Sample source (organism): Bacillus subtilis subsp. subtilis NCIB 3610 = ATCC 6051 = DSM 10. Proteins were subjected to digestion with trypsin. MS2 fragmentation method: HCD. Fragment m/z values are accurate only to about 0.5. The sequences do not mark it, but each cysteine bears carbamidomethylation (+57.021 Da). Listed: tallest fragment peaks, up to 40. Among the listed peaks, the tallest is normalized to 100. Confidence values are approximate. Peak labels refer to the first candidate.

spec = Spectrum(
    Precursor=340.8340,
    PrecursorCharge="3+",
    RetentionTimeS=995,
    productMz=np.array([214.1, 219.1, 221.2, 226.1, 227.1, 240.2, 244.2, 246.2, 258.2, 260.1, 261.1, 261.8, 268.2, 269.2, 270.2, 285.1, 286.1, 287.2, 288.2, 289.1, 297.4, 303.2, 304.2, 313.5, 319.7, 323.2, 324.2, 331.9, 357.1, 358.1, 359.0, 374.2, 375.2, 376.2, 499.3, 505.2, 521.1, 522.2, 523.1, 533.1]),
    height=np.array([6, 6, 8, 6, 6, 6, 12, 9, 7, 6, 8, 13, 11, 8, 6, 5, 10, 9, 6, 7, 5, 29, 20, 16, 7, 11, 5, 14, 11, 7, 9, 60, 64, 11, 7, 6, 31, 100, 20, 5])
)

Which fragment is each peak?
246.2 -> y2, 375.2 -> y3, 522.2 -> y4, 261.8 -> y4++, 214.1 -> b2, 499.3 -> b5, 376.2 -> y3 iso1, 523.1 -> y4 iso1

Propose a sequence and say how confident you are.
GRVEGM[+15.9949]EAR
Assignment confidence: probable
Alternative assignments: none found

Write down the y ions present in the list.
y2, y3 and y4.

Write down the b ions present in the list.
b2 and b5.

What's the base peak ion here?
The ion observed at m/z 522.2 is y4. It represents the last 4 residues (MEAR), charge 1+.